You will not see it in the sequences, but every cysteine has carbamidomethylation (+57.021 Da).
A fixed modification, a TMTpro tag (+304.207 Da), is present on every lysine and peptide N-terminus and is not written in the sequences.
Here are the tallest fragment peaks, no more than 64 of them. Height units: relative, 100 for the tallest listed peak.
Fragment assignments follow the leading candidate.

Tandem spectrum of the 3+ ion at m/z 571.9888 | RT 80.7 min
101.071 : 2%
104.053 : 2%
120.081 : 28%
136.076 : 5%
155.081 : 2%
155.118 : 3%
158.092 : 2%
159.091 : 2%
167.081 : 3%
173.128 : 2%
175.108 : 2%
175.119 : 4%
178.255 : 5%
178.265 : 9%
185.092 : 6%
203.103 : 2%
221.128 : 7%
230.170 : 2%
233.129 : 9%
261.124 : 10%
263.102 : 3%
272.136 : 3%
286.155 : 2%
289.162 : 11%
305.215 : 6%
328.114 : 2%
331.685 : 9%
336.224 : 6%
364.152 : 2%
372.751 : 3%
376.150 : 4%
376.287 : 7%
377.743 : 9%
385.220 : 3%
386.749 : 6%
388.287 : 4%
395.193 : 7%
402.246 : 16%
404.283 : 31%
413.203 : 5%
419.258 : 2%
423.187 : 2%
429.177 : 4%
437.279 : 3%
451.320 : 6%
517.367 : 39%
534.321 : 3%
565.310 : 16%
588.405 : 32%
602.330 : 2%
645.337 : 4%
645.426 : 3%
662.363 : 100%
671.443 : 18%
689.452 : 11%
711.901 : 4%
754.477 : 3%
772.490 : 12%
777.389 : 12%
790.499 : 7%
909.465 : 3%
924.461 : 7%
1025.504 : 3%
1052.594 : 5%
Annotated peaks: 175.12 y1 +R; 289.16 y3 +GG; 402.25 y4 +L; 565.31 y5 +Y; 662.36 y6 +P; 331.69 y6++; 777.39 y7 +D; 924.46 y8 +F; 1025.50 y9 +T; 404.28 b1 +V; 517.37 b2 +L; 588.41 b3 +A; 689.45 b4 +T; 790.50 b5 +T; 1052.59 b7 +FD; 158.09 y1-NH3; 272.14 y3-NH3; 385.22 y4-NH3; 645.34 y6-NH3; 671.44 b4-H2O; 772.49 b5-H2O; 376.29 a1; 175.11 TT-CO internal; 185.09 TT-H2O internal; 203.10 TT internal; 233.13 PY-CO internal; 261.12 PY internal; 263.10 FD internal; 364.15 TFD internal; 376.15 DPY internal; 120.08 imm F; 136.08 imm Y; 305.22 tag ion
Candidates, best first:
  VLATTFDPYLGGR (99%)
Elemental formula: C73[13C]7H125N17[15N]2O22 | Calculated monoisotopic mass: 1712.9422 Da | Intensity explained: 78% | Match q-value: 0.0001 | Organism: Mus musculus

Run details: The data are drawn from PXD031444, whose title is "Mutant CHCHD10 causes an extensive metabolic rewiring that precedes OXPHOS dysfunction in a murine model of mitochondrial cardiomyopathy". Sample: Mus musculus. Sample conditions: material: heart. Digestion: trypsin. Mass spectrometer Orbitrap Fusion Lumos, fragmentation HCD.